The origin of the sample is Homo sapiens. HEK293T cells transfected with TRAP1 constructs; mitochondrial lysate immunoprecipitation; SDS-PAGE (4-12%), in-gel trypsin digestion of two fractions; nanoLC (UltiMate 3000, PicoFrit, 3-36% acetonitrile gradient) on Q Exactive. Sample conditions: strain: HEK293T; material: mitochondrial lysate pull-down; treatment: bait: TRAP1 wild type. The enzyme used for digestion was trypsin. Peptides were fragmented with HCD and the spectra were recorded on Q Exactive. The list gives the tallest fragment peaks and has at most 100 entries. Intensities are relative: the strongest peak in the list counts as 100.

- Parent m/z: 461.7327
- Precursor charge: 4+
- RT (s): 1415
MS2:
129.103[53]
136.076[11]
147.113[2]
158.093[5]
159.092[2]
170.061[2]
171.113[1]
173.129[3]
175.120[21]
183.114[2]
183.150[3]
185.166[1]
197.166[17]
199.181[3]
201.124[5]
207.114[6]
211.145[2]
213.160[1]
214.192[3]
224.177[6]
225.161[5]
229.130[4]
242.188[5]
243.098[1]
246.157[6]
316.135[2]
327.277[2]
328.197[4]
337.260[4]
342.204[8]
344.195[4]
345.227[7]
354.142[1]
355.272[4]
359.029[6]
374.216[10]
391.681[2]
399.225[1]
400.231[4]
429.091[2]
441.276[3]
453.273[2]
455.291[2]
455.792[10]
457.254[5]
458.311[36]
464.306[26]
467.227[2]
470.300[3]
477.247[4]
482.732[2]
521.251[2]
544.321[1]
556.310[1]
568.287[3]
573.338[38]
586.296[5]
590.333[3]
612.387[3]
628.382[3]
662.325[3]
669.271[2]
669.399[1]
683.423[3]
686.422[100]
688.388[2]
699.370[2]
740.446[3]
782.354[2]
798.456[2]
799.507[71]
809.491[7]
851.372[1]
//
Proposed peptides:
* LDTHPAM[Oxidation]VTVLEM[Oxidation]GAAR - 90%
Molecular formula: C77H130N22O26S2; Precursor error: +2.6 ppm; Matched intensity: 12%; Bond coverage: 6 of 16; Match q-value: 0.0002; Protein match: Heat shock protein 75 kDa, mitochondrial (TRAP1, Q12931); Location: 603-619; Precursor neutral mass: 1842.902 Da; Order not shown by the fragments: L1-H4, P5-M7, V8-E12, G14-A15
Explained peaks: 158.09 = y1-NH3, 175.12 = y1, 201.12 = a2, 229.13 = y2-NH3, 246.16 = y2, 374.22 = y4, 391.68 = b7++, 457.25 = y5-CH4SO, 467.23 = b4, 482.73 = b9-H2O++, 521.25 = y5, 586.30 = y6-CH4SO, 782.35 = b7, 798.46 = y8-CH4SO